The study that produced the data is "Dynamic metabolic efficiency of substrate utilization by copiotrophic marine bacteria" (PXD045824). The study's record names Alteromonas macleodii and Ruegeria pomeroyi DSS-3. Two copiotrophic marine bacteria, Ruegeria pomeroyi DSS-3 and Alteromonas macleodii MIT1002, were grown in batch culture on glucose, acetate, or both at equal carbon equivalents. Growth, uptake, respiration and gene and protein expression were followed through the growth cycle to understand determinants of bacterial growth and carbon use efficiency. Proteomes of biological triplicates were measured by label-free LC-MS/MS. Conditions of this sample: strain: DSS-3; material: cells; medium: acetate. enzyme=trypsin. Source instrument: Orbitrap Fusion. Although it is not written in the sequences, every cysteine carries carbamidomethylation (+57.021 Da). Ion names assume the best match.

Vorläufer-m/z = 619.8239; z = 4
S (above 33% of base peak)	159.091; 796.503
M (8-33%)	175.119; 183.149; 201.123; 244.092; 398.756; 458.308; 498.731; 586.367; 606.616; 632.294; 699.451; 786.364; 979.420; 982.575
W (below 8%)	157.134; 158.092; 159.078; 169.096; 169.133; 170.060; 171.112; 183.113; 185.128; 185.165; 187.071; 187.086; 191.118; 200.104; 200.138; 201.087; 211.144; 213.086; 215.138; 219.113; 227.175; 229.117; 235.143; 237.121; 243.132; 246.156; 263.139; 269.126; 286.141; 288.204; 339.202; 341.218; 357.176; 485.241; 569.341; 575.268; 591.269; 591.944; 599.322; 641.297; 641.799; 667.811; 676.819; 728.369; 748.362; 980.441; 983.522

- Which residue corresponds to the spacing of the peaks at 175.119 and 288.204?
  Subtraction gives 113.085, which matches the residue mass of leucine or isoleucine (L/I) (113.084).

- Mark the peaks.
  {"157.134": "internal AL-CO", "158.092": "y1-NH3", "159.078": "internal EG-CO", "159.091": "W immonium", "171.112": "internal LG", "175.119": "y1", "183.149": "internal PI-CO", "185.128": "internal AL", "187.071": "internal EG", "200.138": "a2", "201.123": "internal VE-CO", "211.144": "internal PI", "215.138": "internal TI", "227.175": "internal LI", "229.117": "internal VE", "244.092": "internal GDA", "286.141": "internal VEG", "288.204": "y2", "339.202": "internal PIQ", "357.176": "b3", "398.756": "y7 2+", "458.308": "y4", "498.731": "b9 2+", "569.341": "y5-NH3", "575.268": "b11-NH3 2+", "586.367": "y5", "632.294": "b12-H2O 2+", "641.297": "b12 2+", "641.799": "b12 2+ 13C", "667.811": "b13-H2O 2+", "676.819": "b13 2+", "699.451": "y6", "748.362": "b7-NH3", "796.503": "y7", "982.575": "y8"}

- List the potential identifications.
  QVEGHTICALGDAAAWPIQGLIR - 0.99
Looks chimeric with: SGPVKDSDIEQDLLAALETHSVR, 4+, precursor 620.82. Ions: y5 599.322, y6 728.369, b8 786.364, y9 983.522